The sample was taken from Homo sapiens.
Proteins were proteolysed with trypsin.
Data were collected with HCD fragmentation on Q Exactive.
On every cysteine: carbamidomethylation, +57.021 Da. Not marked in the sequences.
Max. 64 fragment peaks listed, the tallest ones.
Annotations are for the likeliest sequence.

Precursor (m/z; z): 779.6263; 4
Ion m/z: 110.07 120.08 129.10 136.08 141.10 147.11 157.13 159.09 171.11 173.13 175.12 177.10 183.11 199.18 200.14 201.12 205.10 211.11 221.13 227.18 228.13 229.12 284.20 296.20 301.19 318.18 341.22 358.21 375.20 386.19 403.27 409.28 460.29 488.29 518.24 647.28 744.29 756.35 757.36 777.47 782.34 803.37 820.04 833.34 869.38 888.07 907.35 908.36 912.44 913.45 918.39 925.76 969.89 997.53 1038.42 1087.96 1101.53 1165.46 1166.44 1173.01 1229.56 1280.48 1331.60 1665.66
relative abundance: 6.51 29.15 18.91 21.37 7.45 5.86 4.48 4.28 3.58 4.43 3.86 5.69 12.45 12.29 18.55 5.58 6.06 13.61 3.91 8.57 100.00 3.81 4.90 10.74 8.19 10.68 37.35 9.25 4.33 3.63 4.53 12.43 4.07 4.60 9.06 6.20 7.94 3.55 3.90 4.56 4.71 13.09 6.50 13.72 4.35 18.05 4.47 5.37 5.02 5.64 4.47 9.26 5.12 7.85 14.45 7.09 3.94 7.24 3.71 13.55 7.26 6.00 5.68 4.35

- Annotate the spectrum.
  147.11: y1; 301.19: y3; 358.21: y4; 518.24: y5; 647.28: y6; 803.37: y8; 918.39: y9; 1165.46: y11; 1280.48: y12; 1665.66: y15; 833.34: y15++; 969.89: y17++; 1038.42: y18++; 1087.96: y19++; 1173.01: y21++; 782.34: y21+++; 1229.56: y22++; 820.04: y22+++; 1331.60: y24++; 888.07: y24+++; 925.76: y25+++; 228.13: b2; 341.22: b3; 129.10: y1-H2O; 211.11: b2-NH3; 200.14: a2; 171.11: LG internal; 177.10: GF-CO internal; 199.18: LL-CO internal; 201.12: VE-CO internal; 205.10: GF internal; 227.18: LL internal; 229.12: VE internal; 284.20: LLG internal; 318.18: LGF internal; 375.20: GFLG internal; 386.19: PCK internal; 110.07: immonium H; 120.08: immonium F

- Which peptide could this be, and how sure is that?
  {"INLLGFLGLVHCLPCKDSCDGVECGPGK": "99%"}